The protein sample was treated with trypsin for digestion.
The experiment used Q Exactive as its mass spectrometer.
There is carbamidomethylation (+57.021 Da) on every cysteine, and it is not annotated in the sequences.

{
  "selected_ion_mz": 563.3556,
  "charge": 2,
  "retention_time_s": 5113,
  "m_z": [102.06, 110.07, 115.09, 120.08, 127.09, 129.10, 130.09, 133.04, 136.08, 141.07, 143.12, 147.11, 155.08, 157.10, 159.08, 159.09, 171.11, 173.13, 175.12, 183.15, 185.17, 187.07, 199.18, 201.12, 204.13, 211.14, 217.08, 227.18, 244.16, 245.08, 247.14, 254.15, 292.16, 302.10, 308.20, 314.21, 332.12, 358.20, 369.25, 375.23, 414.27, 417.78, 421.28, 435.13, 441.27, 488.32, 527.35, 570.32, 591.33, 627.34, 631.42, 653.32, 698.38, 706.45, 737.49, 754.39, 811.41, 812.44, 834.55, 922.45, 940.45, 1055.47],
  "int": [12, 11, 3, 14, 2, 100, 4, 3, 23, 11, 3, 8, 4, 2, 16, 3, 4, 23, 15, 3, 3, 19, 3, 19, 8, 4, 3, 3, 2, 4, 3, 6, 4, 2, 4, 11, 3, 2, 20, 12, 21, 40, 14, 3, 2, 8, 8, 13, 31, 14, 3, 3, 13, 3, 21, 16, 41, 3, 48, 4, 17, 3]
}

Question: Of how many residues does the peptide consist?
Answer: Its length is 10 residues.

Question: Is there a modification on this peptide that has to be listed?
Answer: Negative.

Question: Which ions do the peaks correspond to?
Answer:
* 147.11 = y_1
* 204.13 = y_2
* 414.27 = y_4
* 527.35 = y_5
* 737.49 = y_7
* 369.25 = y_7++
* 834.55 = y_8
* 417.78 = y_8++
* 292.16 = b_2
* 129.10 = y_1-H2O
* 130.09 = y_1-NH3
* 308.20 = internal PPI
* 421.28 = internal PPIL
* 631.42 = internal PPILPI
* 136.08 = immonium Y

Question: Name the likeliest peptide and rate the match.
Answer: YKPPILPIGK 0.99

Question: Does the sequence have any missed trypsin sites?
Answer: Zero missed sites.

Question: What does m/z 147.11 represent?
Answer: m/z 147.11 represents y_1, namely the last residue (K), charge 1+.